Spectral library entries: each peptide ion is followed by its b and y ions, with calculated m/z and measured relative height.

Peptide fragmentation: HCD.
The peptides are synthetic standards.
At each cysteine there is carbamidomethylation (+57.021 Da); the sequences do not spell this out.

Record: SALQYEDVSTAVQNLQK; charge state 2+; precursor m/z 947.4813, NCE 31
147.113	24	y1
159.076	15	b2
272.160	44	b3
275.171	14	y2
388.255	15	y3
400.219	27	b4
502.298	35	y4
563.282	20	b5
630.357	41	y5
692.325	6	b6
729.425	29	y6
800.462	29	y7
807.352	15	b7
901.510	31	y8
906.420	13	b8
988.542	100	y9
1087.611	35	y10
1202.638	47	y11
1331.680	51	y12
1494.743	58	y13

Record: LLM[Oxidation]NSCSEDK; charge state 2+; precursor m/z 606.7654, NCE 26
147.113	5	y1
227.175	43	b2
262.140	13	y2
374.211	16	b3
391.182	4	y3
478.214	9	y4
488.254	4	b4
493.681	66	y8++
550.223	53	y9++
638.245	14	y5
725.277	20	y6
735.316	1	b6
839.320	61	y7
951.391	2	b8
986.355	100	y8
1066.418	3	b9
1099.439	10	y9

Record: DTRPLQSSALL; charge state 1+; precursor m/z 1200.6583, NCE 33
217.082	1	b2
245.186	1	y2
373.183	15	b3
470.236	1	b4
583.320	2	b5
711.378	2	b6
798.410	2	b7
828.483	6	y8
885.442	2	b8
956.480	2	b9
984.584	3	y9
1069.564	4	b10
1085.631	100	y10

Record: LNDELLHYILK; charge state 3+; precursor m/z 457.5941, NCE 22
147.113	5	y1
228.134	14	b2
260.197	3	y2
337.205	4	y5++
343.161	2	b3
373.281	1	y3
393.747	4	y6++
418.219	1	b7++
450.289	8	y7++
472.204	3	b4
499.751	1	b8++
514.811	8	y8++
536.344	5	y4
556.293	1	b9++
572.324	69	y9++
585.288	1	b5
612.835	3	b10++
629.346	100	y10++
673.403	6	y5
698.372	1	b6
786.487	4	y6
899.571	2	y7
998.494	2	b8
1028.614	1	y8
1111.578	2	b9

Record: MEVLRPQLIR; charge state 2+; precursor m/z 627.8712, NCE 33
175.119	100	y1
261.090	38	b2
288.203	7	y2
315.176	2	b5++
360.159	17	b3
391.753	2	y6++
401.287	3	y3
427.731	3	b7++
484.273	4	b8++
497.830	40	y8++
626.398	36	y5
629.344	11	b5
854.455	4	b7
967.539	10	b8
1080.623	14	b9

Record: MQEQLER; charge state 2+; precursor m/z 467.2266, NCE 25
175.119	8	y1
260.106	38	b2
273.156	1	y4++
304.162	9	y2
337.677	1	y5++
389.149	7	b3
401.706	10	y6++
417.246	11	y3
517.208	1	b4
545.304	19	y4
630.292	1	b5
674.347	100	y5
759.334	1	b6
802.405	26	y6

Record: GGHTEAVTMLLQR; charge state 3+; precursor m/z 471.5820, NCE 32
115.050	1	b2
175.119	37	y1
208.634	2	y3++
252.109	9	b3
265.176	3	y4++
277.122	2	b6++
303.178	27	y2
330.697	2	y5++
353.157	7	b4
377.180	6	b8++
416.262	88	y3
482.199	13	b5
529.346	100	y4
553.237	41	b6
649.848	1	y11++
652.305	22	b7
660.386	46	y5
753.353	19	b8
761.434	33	y6
884.393	6	b9
997.477	1	b10

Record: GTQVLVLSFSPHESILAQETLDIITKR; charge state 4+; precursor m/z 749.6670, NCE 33
159.076	26	b2
175.119	99	y1
249.157	28	y6+++
287.135	57	b3
303.214	12	y2
315.719	19	y5++
386.203	43	b4
404.262	41	y3
429.774	15	y7++
480.298	14	y8++
499.287	20	b5
517.346	55	y4
544.819	10	y9++
608.848	12	y10++
623.014	10	y16+++
630.430	70	y5
644.367	25	y11++
655.365	34	y17+++
684.376	13	y18+++
745.457	100	y6
762.409	27	y20+++
798.425	18	b15++
800.104	17	y21+++
934.018	20	y16++
959.588	69	y8
982.544	59	y17++
1069.560	16	b20++
1088.631	52	y9
1099.594	15	y19++
1143.110	29	y20++
1199.652	49	y21++
1216.690	30	y10
1287.727	41	y11
1400.811	26	y12

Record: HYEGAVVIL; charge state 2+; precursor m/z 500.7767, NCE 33
132.102	36	y1
245.186	28	y2
301.130	17	b2
430.172	4	b3
487.194	4	b4
558.231	35	b5
657.299	100	b6
756.367	77	b7
869.452	4	b8

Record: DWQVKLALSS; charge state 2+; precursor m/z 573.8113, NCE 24
106.050	17	y1
193.082	100	y2
302.114	73	b2
306.166	15	y3
377.203	2	y4
385.713	1	b6++
421.232	6	b7++
423.258	10	y8++
430.172	46	b3
477.774	12	b8++
490.287	5	y5
516.298	5	y9++
521.290	29	b9++
529.241	31	b4
618.382	41	y6
657.336	2	b5
717.451	52	y7
770.420	8	b6
841.457	36	b7
845.509	60	y8
954.541	58	b8
1041.573	9	b9